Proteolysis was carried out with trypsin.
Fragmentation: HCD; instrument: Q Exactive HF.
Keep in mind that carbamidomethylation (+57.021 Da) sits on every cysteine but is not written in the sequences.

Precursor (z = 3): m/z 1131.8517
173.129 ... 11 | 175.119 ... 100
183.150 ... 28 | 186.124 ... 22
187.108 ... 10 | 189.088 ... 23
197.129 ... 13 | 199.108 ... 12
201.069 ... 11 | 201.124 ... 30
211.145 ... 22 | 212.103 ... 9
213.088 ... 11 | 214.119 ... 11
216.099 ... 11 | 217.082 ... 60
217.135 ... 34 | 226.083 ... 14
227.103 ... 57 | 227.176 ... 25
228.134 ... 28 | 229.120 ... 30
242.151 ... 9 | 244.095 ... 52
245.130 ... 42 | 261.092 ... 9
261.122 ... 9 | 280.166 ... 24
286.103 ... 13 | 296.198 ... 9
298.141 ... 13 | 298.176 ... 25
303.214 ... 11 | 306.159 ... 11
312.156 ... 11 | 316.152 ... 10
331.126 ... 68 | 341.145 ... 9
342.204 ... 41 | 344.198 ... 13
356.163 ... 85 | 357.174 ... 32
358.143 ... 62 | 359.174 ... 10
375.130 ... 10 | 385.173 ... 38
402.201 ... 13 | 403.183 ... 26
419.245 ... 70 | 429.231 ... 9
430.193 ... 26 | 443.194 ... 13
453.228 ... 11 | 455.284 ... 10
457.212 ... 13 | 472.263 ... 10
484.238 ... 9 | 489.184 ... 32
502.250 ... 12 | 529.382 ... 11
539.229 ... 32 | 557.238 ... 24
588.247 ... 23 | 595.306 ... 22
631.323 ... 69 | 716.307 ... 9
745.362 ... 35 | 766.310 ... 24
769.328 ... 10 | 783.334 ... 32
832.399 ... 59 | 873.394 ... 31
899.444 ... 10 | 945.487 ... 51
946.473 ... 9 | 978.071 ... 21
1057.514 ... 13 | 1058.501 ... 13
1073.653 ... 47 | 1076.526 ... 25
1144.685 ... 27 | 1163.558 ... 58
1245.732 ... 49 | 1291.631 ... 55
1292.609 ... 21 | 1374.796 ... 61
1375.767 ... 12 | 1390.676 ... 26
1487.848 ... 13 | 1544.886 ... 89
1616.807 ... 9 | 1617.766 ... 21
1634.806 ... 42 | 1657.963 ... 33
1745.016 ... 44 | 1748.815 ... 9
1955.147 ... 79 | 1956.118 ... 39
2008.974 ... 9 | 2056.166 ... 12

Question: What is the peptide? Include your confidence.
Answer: [-17.0265]-QLMSNPEMMVQIMENPFVQSMLSNPDLMR
Chance of being right: 0.99

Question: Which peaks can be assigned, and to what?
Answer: y1 at 175.119, a2 at 197.129, y2 at 306.159, NPE internal at 341.145, PFV internal at 344.198, b3 at 356.163, PEM internal at 358.143, MVQ internal at 359.174, y3 at 419.245, b4 at 443.194, PDLM internal at 457.212, PEMM internal at 489.184, b5-H2O at 539.229, b5 at 557.238, y5 at 631.323, PEMMVQ internal at 716.307, y6 at 745.362, b7-NH3 at 766.310, b7 at 783.334, y7 at 832.399, y8 at 945.487, y9-H2O at 1058.501, y9 at 1076.526, y10 at 1163.558, y11 at 1291.631, y12 at 1390.676, y14-H2O at 1616.807, y14-NH3 at 1617.766, y14 at 1634.806, y15 at 1748.815

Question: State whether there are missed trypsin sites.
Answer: None were missed.

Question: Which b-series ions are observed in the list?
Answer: b3, b4, b5 and b7.

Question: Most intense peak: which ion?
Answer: The signal at m/z 175.119 corresponds to y1, namely the last residue (R), charge 1+.